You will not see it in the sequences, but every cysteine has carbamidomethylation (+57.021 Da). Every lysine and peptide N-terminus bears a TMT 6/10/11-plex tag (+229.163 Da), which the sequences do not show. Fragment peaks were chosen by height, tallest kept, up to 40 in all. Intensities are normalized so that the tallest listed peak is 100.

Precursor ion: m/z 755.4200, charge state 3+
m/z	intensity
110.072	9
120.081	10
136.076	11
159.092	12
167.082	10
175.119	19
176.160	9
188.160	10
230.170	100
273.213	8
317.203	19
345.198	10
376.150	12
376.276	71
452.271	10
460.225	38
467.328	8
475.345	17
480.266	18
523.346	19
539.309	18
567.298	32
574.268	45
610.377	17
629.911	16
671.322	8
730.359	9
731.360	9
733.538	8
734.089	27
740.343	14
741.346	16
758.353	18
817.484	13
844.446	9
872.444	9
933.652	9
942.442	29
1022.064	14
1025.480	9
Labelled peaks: y1 +K at 376.276; y2 +K at 733.538; y4 +SI at 933.652; y4++ at 467.328; b1 +S at 317.203; b2 +Y at 480.266; b3 +S at 567.298; b6 +PYD at 942.442; b7-CH4SO at 1025.480; a2 at 452.271; a3 at 539.309; p-CH4SO+++ at 734.089; internal PYD at 376.150; imm Y at 136.076; intact tag at 230.170
Hits:
#1 SYSPYDM[Oxidation]LESIKK [near certain]
Formula: C94[13C]12H169N18[15N]3O30S | Matched intensity: 51% | Cleavages seen: 7 of 12 | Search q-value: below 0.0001 | Protein's organism: Mus musculus | Observed mass: 2263.238 Da | Order taken from the database: P4-D6, M7-E9, S10-I11
Apparently also in the isolation window: DDNPSLPPFERPEAEAM[Oxidation]CTSFK, 4+, precursor 753.87. Ions: b2 at 460.225; y2 at 523.346; b3 at 574.268; y3 at 610.377; b4 at 671.322; b5 at 758.353

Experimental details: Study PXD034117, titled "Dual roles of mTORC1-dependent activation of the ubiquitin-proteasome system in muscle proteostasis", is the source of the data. The sample was prepared from Mus musculus. Conditions of this sample: material: skeletal muscle. The peptides come from proteins digested with trypsin. Source instrument: Q Exactive HF.